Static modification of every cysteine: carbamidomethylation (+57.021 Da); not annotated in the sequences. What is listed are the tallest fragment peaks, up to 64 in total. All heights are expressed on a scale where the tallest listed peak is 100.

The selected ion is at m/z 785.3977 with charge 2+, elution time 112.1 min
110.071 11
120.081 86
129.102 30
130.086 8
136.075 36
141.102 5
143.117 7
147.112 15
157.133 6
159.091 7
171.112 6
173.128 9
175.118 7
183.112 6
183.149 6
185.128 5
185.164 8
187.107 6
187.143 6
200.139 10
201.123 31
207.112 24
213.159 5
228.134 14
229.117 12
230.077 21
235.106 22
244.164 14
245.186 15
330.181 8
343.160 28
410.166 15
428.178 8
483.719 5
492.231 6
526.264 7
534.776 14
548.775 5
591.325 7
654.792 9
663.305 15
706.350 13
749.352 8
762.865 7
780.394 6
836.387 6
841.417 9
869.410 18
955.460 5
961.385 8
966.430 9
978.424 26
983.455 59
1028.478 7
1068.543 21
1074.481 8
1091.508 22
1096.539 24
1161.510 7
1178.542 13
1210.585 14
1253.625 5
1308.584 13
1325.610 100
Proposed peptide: FSISRDYNLNDIL, very strong
Chemical formula: C70H108N18O23 | Cleavages seen: 8 of 12 | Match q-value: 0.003 | Precursor neutral mass: 1568.781 Da | Peptide ends: one end was not made by the enzyme
Ions assigned: 245.186 -> y2; 235.106 -> b2; 591.325 -> b5; 706.350 -> b6; 869.410 -> b7; 983.455 -> b8; 492.231 -> b8++; 1096.539 -> b9; 548.775 -> b9++; 1210.585 -> b10; 1325.610 -> b11; 663.305 -> b11++; 330.181 -> b3-H2O; 966.430 -> b8-NH3; 483.719 -> b8-NH3++; 1308.584 -> b11-NH3; 654.792 -> b11-NH3++; 207.112 -> a2; 841.417 -> a7; 955.460 -> a8; 1068.543 -> a9; 173.128 -> internal SI-CO; 183.112 -> internal SI-H2O; 200.139 -> internal NL-CO; 201.123 -> internal SI; 228.134 -> internal NL; 229.117 -> internal DI; 230.077 -> internal ND; 343.160 -> internal LND; 120.081 -> immonium F; 136.075 -> immonium Y

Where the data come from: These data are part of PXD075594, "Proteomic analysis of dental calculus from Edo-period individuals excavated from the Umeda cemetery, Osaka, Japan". Palaeoproteomic analysis of dental calculus from premodern commoners buried in an urban cemetery, used to identify dietary proteins and assess the accessibility of food items. Calculus from each individual was extracted separately, and EDTA and pellet fractions were analysed by LC-MS/MS alongside bone collagen stable isotope analysis. Experimental condition: organism: Homo sapiens; material: dental calculus (archaeological). Digestion was done with trypsin. Run on Q Exactive Plus, fragmented with HCD.